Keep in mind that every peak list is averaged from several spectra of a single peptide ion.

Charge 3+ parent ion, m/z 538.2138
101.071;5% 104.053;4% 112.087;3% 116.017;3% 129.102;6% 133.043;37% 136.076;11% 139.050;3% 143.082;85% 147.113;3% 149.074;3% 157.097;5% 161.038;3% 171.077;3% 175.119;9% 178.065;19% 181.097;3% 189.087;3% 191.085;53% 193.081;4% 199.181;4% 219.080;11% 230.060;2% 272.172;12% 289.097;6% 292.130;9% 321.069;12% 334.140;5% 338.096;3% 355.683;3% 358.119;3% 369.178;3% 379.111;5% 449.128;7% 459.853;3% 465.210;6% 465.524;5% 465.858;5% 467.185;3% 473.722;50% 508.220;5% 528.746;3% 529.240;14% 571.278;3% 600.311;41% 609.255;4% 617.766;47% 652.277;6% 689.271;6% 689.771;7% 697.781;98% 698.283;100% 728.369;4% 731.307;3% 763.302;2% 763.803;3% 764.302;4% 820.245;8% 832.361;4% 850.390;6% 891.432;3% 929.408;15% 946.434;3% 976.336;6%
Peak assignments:
175.119	y1 +R
272.172	y2 +P
946.434	y7
473.722	y7++
617.766	y9++ +C[+57.0215]Q
697.781	y10++ +C[+57.0215]
465.524	y10+++
763.302	y11++ +M
219.080	b2 +SM
379.111	b3 +C[+57.0215]
571.278	y4-NH3
731.307	y5-NH3
832.361	y6-NH3
929.408	y7-NH3
465.210	y7-NH3++
528.746	y8-H2O++
529.240	y8-NH3++
609.255	y9-NH3++
689.271	y10-NH3++
191.085	a2
289.097	C[+57.0215]Q internal
321.069	C[+57.0215]C[+57.0215] internal
449.128	C[+57.0215]C[+57.0215]Q internal
101.071	imm Q
104.053	imm M
112.087	imm R-NH3
133.043	imm C(cam)
465.858	y10+++ isotope
689.771	y10-NH3++ isotope
698.283	y10++ isotope
763.803	y11++ isotope
764.302	y11++ 2nd isotope
Matches:
1) SMC[+57.0215]C[+57.0215]QPTC[+57.0215]C[+57.0215]RPR | very high
Modified residues: carbamidomethylation on C3, carbamidomethylation on C4, carbamidomethylation on C8 and carbamidomethylation on C9; Formula: C59H101N23O20S5; Share of listed intensity explained: 67%; Bonds covered: 6 of 11; Taxon: Homo sapiens

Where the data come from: In terms of species, the sample is from Homo sapiens. Spectra were acquired by HCD fragmentation.